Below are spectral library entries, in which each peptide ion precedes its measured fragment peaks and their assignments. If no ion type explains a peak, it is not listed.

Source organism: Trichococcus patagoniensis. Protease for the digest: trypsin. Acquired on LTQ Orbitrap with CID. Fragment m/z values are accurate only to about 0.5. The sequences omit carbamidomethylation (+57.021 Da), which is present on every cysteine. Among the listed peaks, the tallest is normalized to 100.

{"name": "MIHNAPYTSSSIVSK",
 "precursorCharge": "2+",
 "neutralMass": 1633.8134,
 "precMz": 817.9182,
 "mz_array": [382.01,496.12,539.22,550.16,567.23,568.25,620.42,695.87,752.48,1050.49,1068.28,1069.48,1139.34,1189.37,1190.52,1253.42,1284.42,1302.44,1390.59,1401.48,1402.56],
 "intensity_array": [10,10,5,5,42,2,3,63,3,6,100,13,33,2,1,36,4,4,2,11,1],
 "assignment": ["b3","b4","a5","b5-NH3","b5","b5 isotope","y6","y13++","y14++","y10-H2O","y10","y10 isotope","y11","b11","b11 isotope","y12","b12-H2O","b12","y13","b13","b13 isotope"]}
Posterior probability: 0.99